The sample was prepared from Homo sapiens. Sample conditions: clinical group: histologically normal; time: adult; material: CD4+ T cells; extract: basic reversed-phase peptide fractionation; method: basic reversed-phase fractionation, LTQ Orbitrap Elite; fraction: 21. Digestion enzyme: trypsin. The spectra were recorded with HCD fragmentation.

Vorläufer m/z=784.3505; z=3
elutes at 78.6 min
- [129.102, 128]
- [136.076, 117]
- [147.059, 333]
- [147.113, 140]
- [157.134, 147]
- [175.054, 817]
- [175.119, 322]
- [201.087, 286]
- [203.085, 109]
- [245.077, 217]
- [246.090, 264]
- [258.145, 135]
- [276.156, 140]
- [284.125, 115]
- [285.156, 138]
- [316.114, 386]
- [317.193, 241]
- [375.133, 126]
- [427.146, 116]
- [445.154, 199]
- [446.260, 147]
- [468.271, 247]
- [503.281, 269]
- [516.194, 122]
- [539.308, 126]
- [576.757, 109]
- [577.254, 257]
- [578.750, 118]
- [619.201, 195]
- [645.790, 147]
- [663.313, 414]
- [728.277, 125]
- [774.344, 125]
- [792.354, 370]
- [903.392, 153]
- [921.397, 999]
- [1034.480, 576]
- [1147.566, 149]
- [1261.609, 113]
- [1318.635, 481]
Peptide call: (carb)-MAEDEAETIGNLIEEC(cam)GGLEK
Assignment confidence: very strong
Theoretical neutral mass: 2350.0305 Da | Mass error: -0.3 ppm | Matched intensity: 75% | Bond coverage: 15 of 20 | Taxon: Homo sapiens | Precursor neutral mass: 2350.030 Da
Marked peaks:
y(1) +K	147.113
y(2) +E	276.156
y(4) +GL	446.260
y(5) +G	503.281
y(6) +C(cam)	663.313
y(7) +E	792.354
y(8) +E	921.397
y(9) +I	1034.480
y(10) +L	1147.566
y(11) +N	1261.609
y(12) +G	1318.635
b(1) +(carb)-M	175.054
b(2) +A	246.090
b(3) +E	375.133
b(5) +DE	619.201
y(1)-H2O	129.102
y(2)-H2O	258.145
y(7)-H2O	774.344
y(8)-H2O	903.392
a(1)	147.059
internal AE	201.087
internal ED	245.077
internal IGN	285.156
internal AED	316.114
internal AEDE	445.154